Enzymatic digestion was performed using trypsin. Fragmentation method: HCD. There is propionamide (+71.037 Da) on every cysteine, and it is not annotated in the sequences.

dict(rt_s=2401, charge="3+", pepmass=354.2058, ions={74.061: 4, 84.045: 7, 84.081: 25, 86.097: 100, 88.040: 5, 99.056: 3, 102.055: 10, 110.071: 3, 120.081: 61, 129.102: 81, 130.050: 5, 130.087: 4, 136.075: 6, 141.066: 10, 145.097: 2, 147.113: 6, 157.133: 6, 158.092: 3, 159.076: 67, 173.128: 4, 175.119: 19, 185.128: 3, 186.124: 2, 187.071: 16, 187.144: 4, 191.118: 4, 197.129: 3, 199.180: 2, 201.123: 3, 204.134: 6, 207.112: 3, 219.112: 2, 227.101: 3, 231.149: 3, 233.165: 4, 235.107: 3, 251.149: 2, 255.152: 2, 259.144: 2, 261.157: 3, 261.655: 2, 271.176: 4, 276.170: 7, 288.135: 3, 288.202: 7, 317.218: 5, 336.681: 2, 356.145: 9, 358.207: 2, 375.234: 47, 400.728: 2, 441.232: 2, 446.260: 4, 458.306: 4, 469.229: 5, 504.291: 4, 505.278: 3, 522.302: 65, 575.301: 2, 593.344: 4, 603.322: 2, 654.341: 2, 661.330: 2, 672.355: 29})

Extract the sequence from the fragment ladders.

The precursor m/z of 354.2058 at charge 3+ translates to a neutral mass of 1059.596 Da.

Reading the y ions from the C-terminus, with water plus a proton (19.018) as the start:
y1 147.113: +128.095 = K
y2 204.134: +57.021 = G
y3 317.218: +113.084 = L/I
y4 446.260: +129.042 = E
y5 575.301: +129.041 = E
y6 672.355: +97.054 = P
Step from the final y ion to the whole peptide (MH+): 388.25 = a gap of unknown composition

Sequence with mass gaps: [gap 388.25]PEELGK. Mass does not tell L from I, so L stands for either.

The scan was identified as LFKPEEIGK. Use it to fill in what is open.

388.25 = LFK (calculated 388.247)
Its calculated mass is 1059.596 Da, and the precursor gives 1059.596.

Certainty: secure, 99%
Annotated peaks:
  74.061 y1²⁺
  84.045 immonium E-H2O
  84.081 immonium K-NH3
  86.097 immonium L/I
  102.055 immonium E
  120.081 immonium F
  129.102 y1-H2O
  130.087 y1-NH3
  147.113 y1
  186.124 b3-H2O²⁺
  204.134 y2
  233.165 a2
  261.157 b2
  317.218 y3
  336.681 y6²⁺
  356.145 internal PEE
  400.728 y7²⁺
  446.260 y4
  469.229 internal PEEI
  575.301 y5
  654.341 y6-H2O
  672.355 y6